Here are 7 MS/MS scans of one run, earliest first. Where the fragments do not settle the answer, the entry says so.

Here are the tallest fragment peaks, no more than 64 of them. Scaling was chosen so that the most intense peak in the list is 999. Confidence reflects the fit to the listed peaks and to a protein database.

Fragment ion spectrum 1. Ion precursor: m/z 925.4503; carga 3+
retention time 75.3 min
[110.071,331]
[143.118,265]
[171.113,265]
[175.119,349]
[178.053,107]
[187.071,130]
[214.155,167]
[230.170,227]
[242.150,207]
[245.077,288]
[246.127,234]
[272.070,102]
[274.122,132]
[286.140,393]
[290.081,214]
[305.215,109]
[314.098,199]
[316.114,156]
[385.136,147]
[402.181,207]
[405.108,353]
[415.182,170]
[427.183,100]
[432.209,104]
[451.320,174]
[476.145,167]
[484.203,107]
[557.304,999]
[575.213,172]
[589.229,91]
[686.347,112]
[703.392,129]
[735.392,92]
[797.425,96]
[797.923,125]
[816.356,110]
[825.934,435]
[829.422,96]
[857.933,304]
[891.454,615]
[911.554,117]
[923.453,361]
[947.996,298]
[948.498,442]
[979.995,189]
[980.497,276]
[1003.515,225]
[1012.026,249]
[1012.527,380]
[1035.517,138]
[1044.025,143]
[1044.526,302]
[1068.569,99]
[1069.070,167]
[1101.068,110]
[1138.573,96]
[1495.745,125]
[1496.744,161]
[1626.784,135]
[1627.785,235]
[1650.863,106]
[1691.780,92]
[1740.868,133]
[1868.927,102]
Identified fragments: 175.119 (y1 +R) | 557.304 (y5) | 686.347 (y6 +E) | 735.392 (y10^2) | 829.422 (y12^2 +GM) | 857.933 (y13^2 +G) | 923.453 (y14^2 +M) | 979.995 (y15^2 +I) | 1044.025 (y16^2 +Q) | 171.113 (b2 +VA) | 286.140 (b3 +D) | 415.182 (b4 +E) | 575.213 (b5 +C[Carbamidomethyl]) | 816.356 (b7 +IQ) | 703.392 (y10-64^2) | 797.425 (y12-64^2) | 1650.863 (y13-64) | 825.934 (y13-64^2) | 891.454 (y14-64^2) | 947.996 (y15-64^2) | 1012.026 (y16-64^2) | 1035.517 (y16-17^2) | 143.118 (a2) | 316.114 (int(ADE)) | 402.181 (int(C[Carbamidomethyl]IQ)) | 405.108 (int(DEC[Carbamidomethyl])) | 476.145 (int(ADEC[Carbamidomethyl])) | 305.215 (intact tag) | 797.923 (y12-64^2 13C) | 948.498 (y15-64^2 13C) | 980.497 (y15^2 13C) | 1012.527 (y16-64^2 13C) | 1044.526 (y16^2 13C)
First choice: VADEC[Carbamidomethyl]IQIMGGMGFM[Oxidation]K[TMTpro]EPGVER (95%)

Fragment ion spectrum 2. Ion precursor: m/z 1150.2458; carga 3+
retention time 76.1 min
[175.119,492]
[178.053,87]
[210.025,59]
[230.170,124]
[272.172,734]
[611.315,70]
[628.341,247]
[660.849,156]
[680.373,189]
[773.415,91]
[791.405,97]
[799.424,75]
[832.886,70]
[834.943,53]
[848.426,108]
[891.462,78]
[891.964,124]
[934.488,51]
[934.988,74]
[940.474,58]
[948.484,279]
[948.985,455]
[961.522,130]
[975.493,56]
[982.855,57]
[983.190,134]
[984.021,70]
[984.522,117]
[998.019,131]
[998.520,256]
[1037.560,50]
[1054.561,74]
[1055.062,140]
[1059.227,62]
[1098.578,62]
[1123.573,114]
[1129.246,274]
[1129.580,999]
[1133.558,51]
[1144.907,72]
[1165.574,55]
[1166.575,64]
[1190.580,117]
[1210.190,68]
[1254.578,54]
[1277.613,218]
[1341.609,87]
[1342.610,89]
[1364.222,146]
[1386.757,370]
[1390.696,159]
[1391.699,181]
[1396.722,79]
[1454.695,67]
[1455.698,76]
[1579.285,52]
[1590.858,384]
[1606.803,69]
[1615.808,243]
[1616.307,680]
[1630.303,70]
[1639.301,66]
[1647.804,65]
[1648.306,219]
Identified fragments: 175.119 (y1 +R) | 628.341 (y6) | 791.405 (y7 +Y) | 1254.578 (y12) | 1341.609 (y13 +S) | 1454.695 (y14 +L) | 660.849 (b8^2) | 891.462 (b12^2) | 948.484 (b13^2 +N) | 998.019 (b14^2 +V) | 1054.561 (b15^2 +L) | 611.315 (y6-17) | 975.493 (y9-64) | 1133.558 (y11-64) | 1190.580 (y12-64) | 1277.613 (y13-64) | 1390.696 (y14-64) | 891.964 (b12^2 13C) | 948.985 (b13^2 13C) | 998.520 (b14^2 13C) | 1055.062 (b15^2 13C) | 1342.610 (y13 13C) | 1391.699 (y14-64 13C) | 1455.698 (y14 13C)
First choice: C[Carbamidomethyl]DIDIRK[TMTpro]DLYANNVLSGGTTM[Oxidation]YPGIADR (90%)

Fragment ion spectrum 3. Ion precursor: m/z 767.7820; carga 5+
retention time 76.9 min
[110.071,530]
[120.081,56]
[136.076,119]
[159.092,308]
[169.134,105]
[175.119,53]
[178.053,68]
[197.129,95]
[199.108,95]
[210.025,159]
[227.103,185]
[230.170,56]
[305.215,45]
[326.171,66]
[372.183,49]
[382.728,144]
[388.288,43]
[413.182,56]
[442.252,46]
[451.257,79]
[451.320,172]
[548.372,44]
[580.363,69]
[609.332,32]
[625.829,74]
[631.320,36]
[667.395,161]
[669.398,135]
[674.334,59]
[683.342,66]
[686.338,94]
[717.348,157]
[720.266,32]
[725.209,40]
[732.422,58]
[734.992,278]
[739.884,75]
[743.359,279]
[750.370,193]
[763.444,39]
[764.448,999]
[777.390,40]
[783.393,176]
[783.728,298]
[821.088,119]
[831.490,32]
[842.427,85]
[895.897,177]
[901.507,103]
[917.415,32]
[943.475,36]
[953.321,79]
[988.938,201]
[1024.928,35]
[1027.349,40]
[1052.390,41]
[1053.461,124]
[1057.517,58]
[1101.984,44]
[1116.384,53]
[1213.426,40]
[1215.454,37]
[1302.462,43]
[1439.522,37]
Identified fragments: 175.119 (y1 +R) | 743.359 (y6) | 372.183 (y6^2) | 842.427 (y7 +V) | 943.475 (y8 +T) | 1057.517 (y9 +N) | 686.338 (b3 +[TMTpro]-DEH) | 631.320 (b10^3) | 674.334 (b11^3 +E) | 717.348 (b12^3 +E) | 750.370 (b13^3 +V) | 783.393 (b14^3 +V) | 821.088 (b15^3 +L) | 110.071 (H immonium) | 136.076 (Y immonium) | 159.092 (W immonium) | 305.215 (intact tag) | 783.728 (b14^3 13C)
First choice: [TMTpro]-DEHEHTYQDK[TMTpro]EEVVLWMNTVGPYHNR (90%)

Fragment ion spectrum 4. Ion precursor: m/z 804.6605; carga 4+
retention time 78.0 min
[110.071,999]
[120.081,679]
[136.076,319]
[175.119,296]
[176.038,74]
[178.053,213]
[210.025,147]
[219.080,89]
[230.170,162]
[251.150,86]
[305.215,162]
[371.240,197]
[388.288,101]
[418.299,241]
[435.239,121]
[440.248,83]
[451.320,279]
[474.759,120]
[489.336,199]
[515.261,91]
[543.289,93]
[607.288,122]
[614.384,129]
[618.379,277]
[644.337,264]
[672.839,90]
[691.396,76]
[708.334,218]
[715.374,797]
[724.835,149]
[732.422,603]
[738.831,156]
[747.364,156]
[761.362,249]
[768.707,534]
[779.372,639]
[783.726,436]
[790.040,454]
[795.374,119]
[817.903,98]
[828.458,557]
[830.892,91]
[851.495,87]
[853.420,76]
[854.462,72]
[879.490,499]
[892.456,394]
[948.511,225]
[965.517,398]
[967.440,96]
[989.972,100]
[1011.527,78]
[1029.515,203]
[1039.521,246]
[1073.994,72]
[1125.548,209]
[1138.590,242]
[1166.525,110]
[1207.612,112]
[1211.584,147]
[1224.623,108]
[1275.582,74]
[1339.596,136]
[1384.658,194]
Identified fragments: 175.119 (y1 +R) | 435.239 (y3 +M[Oxidation]L) | 607.288 (y5 +GD) | 708.334 (y6 +T) | 779.372 (y7 +A) | 892.456 (y8 +L) | 1029.515 (y9 +H) | 515.261 (y9^2) | 371.240 (y3-64) | 543.289 (y5-64) | 644.337 (y6-64) | 715.374 (y7-64) | 761.362 (y7-18) | 828.458 (y8-64) | 965.517 (y9-64) | 1125.548 (y10-64) | 1224.623 (y11-64) | 110.071 (H immonium) | 120.081 (F immonium) | 305.215 (intact tag)
First choice: [TMTpro]-GTQAPK[TMTpro]LAEN[Deamidated]FC[Carbamidomethyl]VC[Carbamidomethyl]HLATGDM[Oxidation]LR selected as M+1 (60%); else [TMTpro]-GTQ[Deamidated]APK[TMTpro]LAENFC[Carbamidomethyl]VC[Carbamidomethyl]HLATGDM[Oxidation]LR selected as M+1 (15%); else [TMTpro]-GTQAPK[TMTpro]LAENFC[Carbamidomethyl]VC[Carbamidomethyl]HLATGDM[Oxidation]LR selected as M+2 (10%)
Deamidation and a 13C precursor both add about 1 Da.

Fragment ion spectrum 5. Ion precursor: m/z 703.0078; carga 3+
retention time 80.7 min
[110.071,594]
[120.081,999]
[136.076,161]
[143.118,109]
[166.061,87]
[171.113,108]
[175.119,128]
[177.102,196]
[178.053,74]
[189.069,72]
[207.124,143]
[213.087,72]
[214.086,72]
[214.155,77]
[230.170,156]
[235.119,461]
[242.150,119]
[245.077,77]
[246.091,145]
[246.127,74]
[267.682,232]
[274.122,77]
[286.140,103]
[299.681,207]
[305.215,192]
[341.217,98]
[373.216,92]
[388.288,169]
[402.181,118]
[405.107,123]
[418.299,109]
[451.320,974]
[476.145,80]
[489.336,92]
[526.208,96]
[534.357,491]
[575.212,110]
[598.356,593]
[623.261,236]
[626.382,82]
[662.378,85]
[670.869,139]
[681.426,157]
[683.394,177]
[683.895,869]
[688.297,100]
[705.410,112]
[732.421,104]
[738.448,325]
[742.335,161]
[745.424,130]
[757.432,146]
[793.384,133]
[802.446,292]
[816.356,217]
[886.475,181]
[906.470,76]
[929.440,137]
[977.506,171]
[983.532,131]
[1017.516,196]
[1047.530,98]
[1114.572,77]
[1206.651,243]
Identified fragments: 451.320 (y1 +K[TMTpro]) | 598.356 (y2 +M[Oxidation]) | 299.681 (y2^2) | 745.424 (y3 +F) | 373.216 (y3^2) | 802.446 (y4 +G) | 1047.530 (y7 +GGM) | 171.113 (b2 +VA) | 286.140 (b3 +D) | 575.212 (b5 +EC[Carbamidomethyl]) | 688.297 (b6 +I) | 816.356 (b7 +Q) | 929.440 (b8 +I) | 534.357 (y2-64) | 267.682 (y2-64^2) | 681.426 (y3-64) | 341.217 (y3-64^2) | 738.448 (y4-64) | 983.532 (y7-64) | 1114.572 (y8-64) | 143.118 (a2) | 246.091 (int(MGG)) | 402.181 (int(C[Carbamidomethyl]IQ)) | 405.107 (int(DEC[Carbamidomethyl])) | 476.145 (int(ADEC[Carbamidomethyl])) | 120.081 (F immonium) | 305.215 (intact tag)
First choice: VADEC[Carbamidomethyl]IQIMGGMGFM[Oxidation]K[TMTpro] (99%)

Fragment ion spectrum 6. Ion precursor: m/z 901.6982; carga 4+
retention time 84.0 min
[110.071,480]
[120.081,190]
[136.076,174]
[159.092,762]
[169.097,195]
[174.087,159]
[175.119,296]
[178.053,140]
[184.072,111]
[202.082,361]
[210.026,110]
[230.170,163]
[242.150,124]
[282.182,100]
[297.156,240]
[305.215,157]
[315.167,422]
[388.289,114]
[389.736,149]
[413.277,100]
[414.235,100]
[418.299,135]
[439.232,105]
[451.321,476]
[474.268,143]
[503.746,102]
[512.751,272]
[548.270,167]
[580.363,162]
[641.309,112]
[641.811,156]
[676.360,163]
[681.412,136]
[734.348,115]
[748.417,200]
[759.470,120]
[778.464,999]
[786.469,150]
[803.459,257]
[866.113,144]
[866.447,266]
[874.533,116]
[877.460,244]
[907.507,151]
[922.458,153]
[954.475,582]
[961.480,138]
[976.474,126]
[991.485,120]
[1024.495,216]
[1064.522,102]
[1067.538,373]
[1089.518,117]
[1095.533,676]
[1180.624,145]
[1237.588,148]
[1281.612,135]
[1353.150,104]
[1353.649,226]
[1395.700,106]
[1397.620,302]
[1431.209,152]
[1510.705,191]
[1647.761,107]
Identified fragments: 175.119 (y1 +R) | 474.268 (y4 +GIE) | 734.348 (y6 +ME) | 961.480 (y8 +NL) | 1237.588 (y10 +FE) | 1397.620 (y11 +C[Carbamidomethyl]) | 1510.705 (y12 +L) | 1647.761 (y13 +H) | 1431.209 (y21^2) | 954.475 (y21^3) | 202.082 (b2 +NS) | 315.167 (b3 +I) | 414.235 (b4 +V) | 184.072 (b2-18) | 297.156 (b3-18) | 174.087 (a2) | 110.071 (H immonium) | 120.081 (F immonium) | 305.215 (intact tag)
First choice: NSIVNSQPPEK[TMTpro]QQAMHLC[Carbamidomethyl]FENLMEGIER (90%)

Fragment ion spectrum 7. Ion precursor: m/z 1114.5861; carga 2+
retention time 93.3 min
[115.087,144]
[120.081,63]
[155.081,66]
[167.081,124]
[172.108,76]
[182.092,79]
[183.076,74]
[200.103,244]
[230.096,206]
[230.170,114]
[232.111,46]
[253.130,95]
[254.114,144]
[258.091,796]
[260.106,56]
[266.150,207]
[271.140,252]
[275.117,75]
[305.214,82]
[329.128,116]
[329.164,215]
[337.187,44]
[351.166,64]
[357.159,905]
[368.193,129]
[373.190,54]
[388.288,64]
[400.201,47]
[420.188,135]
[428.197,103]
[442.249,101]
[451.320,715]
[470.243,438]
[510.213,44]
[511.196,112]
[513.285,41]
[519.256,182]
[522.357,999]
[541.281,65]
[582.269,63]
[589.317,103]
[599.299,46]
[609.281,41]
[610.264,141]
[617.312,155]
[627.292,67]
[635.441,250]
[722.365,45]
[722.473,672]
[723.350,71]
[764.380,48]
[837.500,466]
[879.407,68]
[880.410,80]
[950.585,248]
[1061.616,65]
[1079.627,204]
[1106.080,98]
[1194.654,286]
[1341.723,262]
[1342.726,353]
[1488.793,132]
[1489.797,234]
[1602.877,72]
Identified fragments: 451.320 (y1 +K[TMTpro]) | 522.357 (y2 +A) | 635.441 (y3 +I) | 722.473 (y4 +S) | 837.500 (y5 +D) | 950.585 (y6 +L) | 1079.627 (y7 +E) | 1194.654 (y8 +D) | 1341.723 (y9 +F) | 1488.793 (y10 +F) | 200.103 (b2 +QA) | 271.140 (b3 +A) | 368.193 (b4 +P) | 627.292 (b6 +C[Carbamidomethyl]V) | 1061.616 (y7-18) | 589.317 (y8-17^2) | 182.092 (b2-18) | 183.076 (b2-17) | 253.130 (b3-18) | 254.114 (b3-17) | 351.166 (b4-17) | 510.213 (b5-18) | 511.196 (b5-17) | 609.281 (b6-18) | 610.264 (b6-17) | 722.365 (b7-18) | 723.350 (b7-17) | 172.108 (a2) | 599.299 (a6) | 1106.080 (precursor-17^2) | 230.096 (int(PC[Carbamidomethyl]-28)) | 232.111 (int(C[Carbamidomethyl]V-28)) | 258.091 (int(PC[Carbamidomethyl])) | 260.106 (int(C[Carbamidomethyl]V)) | 329.128 (int(APC[Carbamidomethyl])) | 357.159 (int(PC[Carbamidomethyl]V)) | 373.190 (int(C[Carbamidomethyl]VL)) | 428.197 (int(APC[Carbamidomethyl]V)) | 470.243 (int(PC[Carbamidomethyl]VL)) | 617.312 (int(PC[Carbamidomethyl]VLF)) | 764.380 (int(PC[Carbamidomethyl]VLFF)) | 120.081 (F immonium) | 305.214 (intact tag) | 1342.726 (y9 13C) | 1489.797 (y10 13C)
First choice: QAAPC[Carbamidomethyl]VLFFDELDSIAK[TMTpro] (99%)

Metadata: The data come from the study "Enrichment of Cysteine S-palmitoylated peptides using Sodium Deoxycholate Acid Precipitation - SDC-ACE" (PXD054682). The study covers Acyrthosiphon pisum and Mus musculus. Recorded for this sample: material: tissue membrane protein fraction (pooled TMT mix of six tissues); tmt channels: kidney, heart, brain, liver, brown adipose tissue, white adipose tissue (2 replicates each), tissue mixture; extract: SDC-ACE enriched de-palmitoylated peptides; method: TMTpro labelling, high pH RP fractionation, Orbitrap Exploris 480, HCD; fraction: high pH fraction 04. Digestion: trypsin. How were the ions fragmented? By HCD.